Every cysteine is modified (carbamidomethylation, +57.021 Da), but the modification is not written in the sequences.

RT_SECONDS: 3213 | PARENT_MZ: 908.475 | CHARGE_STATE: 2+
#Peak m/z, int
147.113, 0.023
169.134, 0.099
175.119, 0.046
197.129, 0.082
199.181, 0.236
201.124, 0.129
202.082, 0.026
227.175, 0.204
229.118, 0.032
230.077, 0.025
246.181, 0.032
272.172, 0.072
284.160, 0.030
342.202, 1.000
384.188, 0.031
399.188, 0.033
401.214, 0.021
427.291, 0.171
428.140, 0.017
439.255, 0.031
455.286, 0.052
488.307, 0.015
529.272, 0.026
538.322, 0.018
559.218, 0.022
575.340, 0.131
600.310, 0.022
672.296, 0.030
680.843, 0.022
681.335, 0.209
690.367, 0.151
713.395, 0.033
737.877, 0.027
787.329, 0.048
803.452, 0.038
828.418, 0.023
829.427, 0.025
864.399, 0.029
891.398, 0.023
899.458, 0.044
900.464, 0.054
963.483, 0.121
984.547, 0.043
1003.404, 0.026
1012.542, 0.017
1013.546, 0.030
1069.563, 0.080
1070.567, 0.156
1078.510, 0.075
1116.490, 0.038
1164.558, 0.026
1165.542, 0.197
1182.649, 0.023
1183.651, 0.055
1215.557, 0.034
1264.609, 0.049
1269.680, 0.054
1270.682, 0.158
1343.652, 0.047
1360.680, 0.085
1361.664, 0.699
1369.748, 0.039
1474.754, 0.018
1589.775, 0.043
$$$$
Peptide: LIDIPVSN[Deamidated]CIN[Deamidated]SEIVK [very high]
Modifications: deamidation on N8 and deamidation on N11 | Matched intensity: 73% | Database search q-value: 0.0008 | Measured neutral mass: 1814.935 Da | Order not fixed by the main ion series: E13-I14
Peak labels:
y1 147.11
int. PV-CO 169.13
int. PV 197.13
a2 199.18
int. ID-CO 201.12
b2 227.18
int. ID 229.12
y2 246.18
int. PVS 284.16
b3 342.20
int. PVSN[Deamidated] 399.19
a4 427.29
int. IDIP 439.26
b4 455.29
y4 488.31
int. PVSN[Deamidated]C 559.22
y5 575.34
y12++ 681.34
y6 690.37
y13++ 737.88
y7 803.45
y8 963.48
y9 1078.51
y10 1165.54
y11 1264.61
y12-H2O 1343.65
y12 1361.66
y13 1474.75
y14 1589.78

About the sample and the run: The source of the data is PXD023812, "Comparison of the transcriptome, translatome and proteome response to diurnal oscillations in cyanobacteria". Origin (species): Synechocystis sp. PCC 6803 substr. GT-I. Digest: trypsin. Tandem mass spectra were obtained on Q Exactive HF by means of HCD fragmentation.